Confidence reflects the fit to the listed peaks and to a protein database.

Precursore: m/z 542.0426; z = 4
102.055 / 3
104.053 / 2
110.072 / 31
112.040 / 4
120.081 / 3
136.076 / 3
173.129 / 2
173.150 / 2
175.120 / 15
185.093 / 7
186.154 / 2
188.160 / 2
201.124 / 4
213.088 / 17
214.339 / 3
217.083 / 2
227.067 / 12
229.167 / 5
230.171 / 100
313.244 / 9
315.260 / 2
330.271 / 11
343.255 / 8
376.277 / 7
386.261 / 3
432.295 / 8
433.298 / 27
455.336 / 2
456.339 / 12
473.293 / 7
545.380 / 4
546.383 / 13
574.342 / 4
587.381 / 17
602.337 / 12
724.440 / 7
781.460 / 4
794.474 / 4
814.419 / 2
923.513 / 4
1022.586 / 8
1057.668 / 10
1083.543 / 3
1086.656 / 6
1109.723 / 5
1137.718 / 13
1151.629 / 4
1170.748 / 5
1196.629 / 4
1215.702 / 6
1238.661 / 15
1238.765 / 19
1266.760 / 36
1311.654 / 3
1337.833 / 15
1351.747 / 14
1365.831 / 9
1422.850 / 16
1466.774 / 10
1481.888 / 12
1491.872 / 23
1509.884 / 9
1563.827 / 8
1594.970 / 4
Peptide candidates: {"(+42.01)-SDK(+229.16)PDLSEVEK(+229.16)FDR": "99%"}
Chemical formula: C89[13C]8H155N21[15N]2O32 | Bonds covered: 9 of 13 | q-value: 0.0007 | Organism: Homo sapiens
Marked peaks: 102.06: a1; 120.08: F immonium; 175.12: y1; 217.08: a2; 227.07: b2-H2O; 230.17: intact tag; 574.34: a3; 602.34: b3; 794.47: y4; 814.42: b5; 923.51: y5; 1022.59: y6; 1151.63: y7; 1238.66: y8; 1351.75: y9; 1466.77: y10; 1563.83: y11

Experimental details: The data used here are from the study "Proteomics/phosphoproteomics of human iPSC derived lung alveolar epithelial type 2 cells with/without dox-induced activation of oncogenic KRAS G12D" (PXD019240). Sample species: Homo sapiens. The sample: strain: iPSC line with NKX2-1 GFP and SFTPC tdTomato reporters; material: iPSC-derived alveolar epithelial type 2 cells; genotype: doxycycline-inducible KRAS G12D in AAVS1; extract: whole proteome; tmt mix: doxycycline vs vehicle. Digestion of the proteins employed trypsin. MS used: Q Exactive HF-X. Where isotope peaks gave a fragment's charge, it was converted to its singly charged m/z.